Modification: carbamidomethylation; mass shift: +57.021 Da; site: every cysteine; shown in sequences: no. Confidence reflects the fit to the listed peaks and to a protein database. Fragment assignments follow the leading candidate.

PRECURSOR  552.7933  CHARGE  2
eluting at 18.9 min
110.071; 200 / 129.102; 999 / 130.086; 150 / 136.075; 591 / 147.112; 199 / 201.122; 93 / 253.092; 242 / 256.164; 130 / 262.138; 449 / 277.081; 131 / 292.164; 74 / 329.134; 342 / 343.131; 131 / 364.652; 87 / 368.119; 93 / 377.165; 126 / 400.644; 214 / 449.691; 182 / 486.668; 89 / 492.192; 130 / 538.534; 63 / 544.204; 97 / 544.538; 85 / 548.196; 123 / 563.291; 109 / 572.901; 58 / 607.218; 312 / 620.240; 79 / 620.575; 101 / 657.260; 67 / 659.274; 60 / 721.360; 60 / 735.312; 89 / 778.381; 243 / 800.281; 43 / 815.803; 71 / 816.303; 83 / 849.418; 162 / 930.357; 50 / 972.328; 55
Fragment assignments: y4 = 563.291 | y6 = 721.360 | y7 = 778.381 | y8 = 849.418 | b3 = 256.164 | immonium Y = 136.075
Peptide call: AALAGGTPYQR 90%
Cleavages seen: 4 of 10
Source protein: HTH-type transcriptional repressor KstR (kstR, A0R528)
Residues: 85-95
Organism: Mycolicibacterium smegmatis
Measured neutral mass: 1103.572 Da
Order taken from the database: A1-L3, G6-T7, P8-R11

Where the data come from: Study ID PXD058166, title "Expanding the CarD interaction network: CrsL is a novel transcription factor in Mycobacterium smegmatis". The sample material stems from Mycolicibacterium smegmatis. Recorded for this sample: material: cells; genotype: CarD-FLAG; treatment: anhydrotetracycline induction; dose: 1 ng/mL anhydrotetracycline; time: stationary phase (24 h); medium: Middlebrook 7H9 with 0.2% glycerol and 0.05% Tween 80; extract: anti-FLAG immunoprecipitation eluate. Proteolysis was carried out with trypsin. Instrument: Orbitrap Fusion Lumos, HCD.